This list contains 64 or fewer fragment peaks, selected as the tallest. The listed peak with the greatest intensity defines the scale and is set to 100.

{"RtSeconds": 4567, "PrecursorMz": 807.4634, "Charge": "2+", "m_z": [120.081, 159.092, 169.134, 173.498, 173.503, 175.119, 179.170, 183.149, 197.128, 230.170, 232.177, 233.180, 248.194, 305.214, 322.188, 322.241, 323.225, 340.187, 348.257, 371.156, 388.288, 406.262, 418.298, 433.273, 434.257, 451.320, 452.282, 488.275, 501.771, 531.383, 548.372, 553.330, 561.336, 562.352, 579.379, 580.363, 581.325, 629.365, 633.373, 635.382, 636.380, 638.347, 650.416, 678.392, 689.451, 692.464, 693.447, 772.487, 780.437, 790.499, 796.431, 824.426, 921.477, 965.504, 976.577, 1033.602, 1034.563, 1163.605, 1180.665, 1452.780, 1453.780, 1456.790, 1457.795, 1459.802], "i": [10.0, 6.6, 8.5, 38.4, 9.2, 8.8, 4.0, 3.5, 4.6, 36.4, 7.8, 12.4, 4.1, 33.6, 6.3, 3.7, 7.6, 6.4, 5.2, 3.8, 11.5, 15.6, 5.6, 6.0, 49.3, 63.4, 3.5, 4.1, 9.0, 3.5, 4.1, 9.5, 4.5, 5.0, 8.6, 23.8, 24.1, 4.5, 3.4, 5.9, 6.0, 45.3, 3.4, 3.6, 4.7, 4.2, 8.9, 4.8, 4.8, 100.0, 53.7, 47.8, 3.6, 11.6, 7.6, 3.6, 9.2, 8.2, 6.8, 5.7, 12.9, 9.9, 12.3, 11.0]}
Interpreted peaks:
451.32	y1 +K[+304.2071]
580.36	y2 +E
693.45	y3 +L
790.50	y4 +P
976.58	y5 +W
1033.60	y6 +G
1180.67	y7 +F
434.26	b1 +[+304.2071]-E
581.33	b2 +F
638.35	b3 +G
824.43	b4 +W
921.48	b5 +P
1034.56	b6 +L
1163.61	b7 +E
562.35	y2-H2O
772.49	y4-H2O
406.26	a1
553.33	a2
796.43	a4
340.19	int. PLE
120.08	imm(F)
159.09	imm(W)
305.21	tag ion
Best candidate: [+304.2071]-EFGWPLEK[+304.2071] (99%)
Mods: a TMTpro tag on the N-terminus and a TMTpro tag on K8; Error: +0.8 ppm; Explained intensity: 62%; Bonds covered: 7 of 7; Observed mass: 1612.912 Da

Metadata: Organism(s): Rattus norvegicus. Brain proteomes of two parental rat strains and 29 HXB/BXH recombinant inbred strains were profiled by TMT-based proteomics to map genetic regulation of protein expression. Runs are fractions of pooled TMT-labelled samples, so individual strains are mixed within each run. Recorded for this sample: material: whole brain. enzyme=trypsin. Which instrument and fragmentation? Orbitrap Fusion and HCD.